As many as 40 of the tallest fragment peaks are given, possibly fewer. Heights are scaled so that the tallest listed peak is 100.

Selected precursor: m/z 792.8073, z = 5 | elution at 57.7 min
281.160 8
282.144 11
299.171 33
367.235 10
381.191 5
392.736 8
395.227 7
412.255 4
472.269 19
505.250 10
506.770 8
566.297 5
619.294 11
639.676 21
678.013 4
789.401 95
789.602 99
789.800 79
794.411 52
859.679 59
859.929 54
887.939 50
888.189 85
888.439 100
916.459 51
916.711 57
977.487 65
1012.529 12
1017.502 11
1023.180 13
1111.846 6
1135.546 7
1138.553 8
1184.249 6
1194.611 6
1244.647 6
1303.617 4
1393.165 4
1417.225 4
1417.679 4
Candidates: {"QAVINGPNVHPGASMVINEDGSRTALSSVDAAQREAVAK": "90%"}
Elemental formula: C165H275N53O58S
Explained intensity: 50%
Precursor neutral mass: 3959.000 Da
Fragment ions: y9++ at 472.27, y12 at 1244.65, y19+++ at 639.68, y20+++ at 678.01, y23++ at 1194.61, y28++ at 1417.23, y29+++ at 977.49, y30+++ at 1023.18, b3 at 299.17, b4 at 412.26, b8 at 794.41, b3-H2O at 281.16, b3-NH3 at 282.14, b4-NH3 at 395.23, b6-NH3 at 566.30, b10-H2O at 1012.53, b10-H2O++ at 506.77, b28-H2O++ at 1393.17, p-NH3^5 at 789.40, p-NH3^5 isotope at 789.60, p-NH3^5 2nd isotope at 789.80

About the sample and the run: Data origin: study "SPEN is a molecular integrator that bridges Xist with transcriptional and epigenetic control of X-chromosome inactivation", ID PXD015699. The sample is from Mus musculus. The protease here was trypsin. Instrument: Q Exactive HF-X, HCD.